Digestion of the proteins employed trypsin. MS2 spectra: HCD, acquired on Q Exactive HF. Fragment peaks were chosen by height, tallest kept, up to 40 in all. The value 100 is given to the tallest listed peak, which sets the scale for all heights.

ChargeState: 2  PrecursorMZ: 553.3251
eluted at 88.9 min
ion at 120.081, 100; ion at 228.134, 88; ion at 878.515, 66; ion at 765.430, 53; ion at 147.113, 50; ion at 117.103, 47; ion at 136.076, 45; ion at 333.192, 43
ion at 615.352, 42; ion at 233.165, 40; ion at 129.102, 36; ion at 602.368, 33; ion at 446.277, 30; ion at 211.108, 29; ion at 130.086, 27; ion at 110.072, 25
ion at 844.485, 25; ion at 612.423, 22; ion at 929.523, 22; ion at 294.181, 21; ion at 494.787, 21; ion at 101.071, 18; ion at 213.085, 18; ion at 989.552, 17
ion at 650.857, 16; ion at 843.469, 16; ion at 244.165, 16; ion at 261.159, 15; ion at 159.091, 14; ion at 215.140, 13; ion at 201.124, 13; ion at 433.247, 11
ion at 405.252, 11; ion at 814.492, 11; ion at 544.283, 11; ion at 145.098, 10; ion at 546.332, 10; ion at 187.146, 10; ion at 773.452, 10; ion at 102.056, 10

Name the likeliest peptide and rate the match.
VQLYGVLWK (confidence 99%)

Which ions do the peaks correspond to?
228.134 [b(2)], 878.515 [y(7)], 765.430 [y(6)], 147.113 [y(1)], 136.076 [Imm-Y], 333.192 [y(2)], 129.102 [y(1)-H2O], 602.368 [y(5)], 446.277 [y(3)], 211.108 [b(2)-NH3], 130.086 [y(1)-NH3], 101.071 [Imm-Q], 989.552 [y(8)-NH3], 159.091 [Imm-W], 433.247 [internal-LYGV], 544.283 [b(5)-NH3], 773.452 [b(7)]

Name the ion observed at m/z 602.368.
Peak m/z 602.368 -> y(5): the last 5 residues (GVLWK), charge 1+.

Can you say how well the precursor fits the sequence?
The mass error is +2.2 ppm, as the calculated m/z is 553.3239.

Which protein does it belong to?
Pleckstrin homology domain-containing family D member 1 (Plekhd1, B2RPU2), residues 29 to 37.

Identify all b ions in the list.
b2 and b7.